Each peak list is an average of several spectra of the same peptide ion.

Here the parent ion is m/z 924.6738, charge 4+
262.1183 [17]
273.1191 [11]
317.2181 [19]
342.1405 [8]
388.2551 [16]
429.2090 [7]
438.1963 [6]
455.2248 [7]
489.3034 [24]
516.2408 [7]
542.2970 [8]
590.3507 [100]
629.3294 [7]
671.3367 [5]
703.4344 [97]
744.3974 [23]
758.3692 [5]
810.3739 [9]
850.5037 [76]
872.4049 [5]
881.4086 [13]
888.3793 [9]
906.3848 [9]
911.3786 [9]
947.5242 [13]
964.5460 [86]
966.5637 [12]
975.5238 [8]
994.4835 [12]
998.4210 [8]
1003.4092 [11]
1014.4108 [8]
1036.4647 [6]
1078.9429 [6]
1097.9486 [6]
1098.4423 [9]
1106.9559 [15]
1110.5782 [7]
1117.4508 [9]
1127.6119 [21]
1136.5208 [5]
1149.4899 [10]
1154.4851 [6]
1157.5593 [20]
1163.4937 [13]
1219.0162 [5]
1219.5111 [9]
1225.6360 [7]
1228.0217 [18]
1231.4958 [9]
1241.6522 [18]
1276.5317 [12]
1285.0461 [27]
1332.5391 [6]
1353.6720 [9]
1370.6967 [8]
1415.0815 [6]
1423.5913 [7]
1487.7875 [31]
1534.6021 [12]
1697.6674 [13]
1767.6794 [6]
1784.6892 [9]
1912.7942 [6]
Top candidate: GNTSLYDHN[Deamidated]NNTSDYSKN[Deamidated]GAGIENYNFITTAGLK
Posterior probability: 0.80
Other possibilities: GNTSLYDHNN[Deamidated]NTSDYSKN[Deamidated]GAGIENYNFITTAGLK - 0.15
The fragments leave the site open.
Labelled peaks (best match):
| m/z | ion |
|---|---|
| 262.1183 | NF internal |
| 273.1191 | b3 |
| 317.2181 | y3 |
| 342.1405 | b4-H2O |
| 388.2551 | y4 |
| 455.2248 | b5-H2O |
| 489.3034 | y5 |
| 590.3507 | y6 |
| 703.4344 | y7 |
| 850.5037 | y8 |
| 888.3793 | b8 |
| 911.3786 | b25(3+) |
| 947.5242 | y9-NH3 |
| 964.5460 | y9 |
| 998.4210 | b27(3+) |
| 1003.4092 | b9 |
| 1014.4108 | b18(2+) |
| 1097.9486 | b21-H2O(2+) |
| 1098.4423 | b21-NH3(2+) |
| 1106.9559 | b21(2+) |
| 1110.5782 | y10-NH3 |
| 1117.4508 | b10 |
| 1127.6119 | y10 |
| 1154.4851 | b22-H2O(2+) |
| 1163.4937 | b22(2+) |
| 1219.0162 | b23-H2O(2+) |
| 1219.5111 | b23-NH3(2+) |
| 1228.0217 | b23(2+) |
| 1231.4958 | b11 |
| 1241.6522 | y11 |
| 1276.5317 | b24-NH3(2+) |
| 1285.0461 | b24(2+) |
| 1332.5391 | b12 |
| 1353.6720 | y12-NH3 |
| 1370.6967 | y12 |
| 1415.0815 | b26-NH3(2+) |
| 1423.5913 | b26(2+) |
| 1534.6021 | b14 |
| 1697.6674 | b15 |
| 1767.6794 | b16-NH3 |
| 1784.6892 | b16 |
| 1912.7942 | b17 |

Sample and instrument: The sample was sourced from Escherichia coli. Dissociation method: HCD.